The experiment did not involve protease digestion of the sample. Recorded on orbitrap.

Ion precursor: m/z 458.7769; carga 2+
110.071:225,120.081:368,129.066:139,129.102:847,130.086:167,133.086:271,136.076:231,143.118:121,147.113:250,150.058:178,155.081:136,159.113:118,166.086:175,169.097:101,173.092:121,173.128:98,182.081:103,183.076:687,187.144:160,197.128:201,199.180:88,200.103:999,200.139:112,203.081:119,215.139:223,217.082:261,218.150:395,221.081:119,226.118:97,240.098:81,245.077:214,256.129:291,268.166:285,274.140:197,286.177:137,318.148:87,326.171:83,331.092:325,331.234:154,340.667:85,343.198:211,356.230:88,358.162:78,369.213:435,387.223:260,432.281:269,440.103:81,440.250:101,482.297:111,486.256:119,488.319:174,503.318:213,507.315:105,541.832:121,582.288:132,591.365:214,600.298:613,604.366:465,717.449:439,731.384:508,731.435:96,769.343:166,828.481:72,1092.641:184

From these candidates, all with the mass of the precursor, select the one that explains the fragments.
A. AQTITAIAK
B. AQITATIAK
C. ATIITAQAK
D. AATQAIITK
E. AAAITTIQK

B: AQITATIAK. Series b and y, matched ions: 6 for A, 8 for B, 4 for C, 1 for D and 1 for E.

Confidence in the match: 99%
Peak assignments: 200.103 b2, 129.102 y1-H2O, 183.076 b2-NH3, 604.366 y6, 717.449 y7, 218.150 y2, 256.129 int(TAT-H2O), 268.166 int(ITA-H2O), 432.281 y4, 387.223 int(ITAT), 147.113 y1, 503.318 y5, 343.198 int(QIT), 274.140 int(TAT), 130.086 y1-NH3, 331.234 y3, 286.177 int(ITA), 200.139 y2-H2O, 828.481 y8-NH3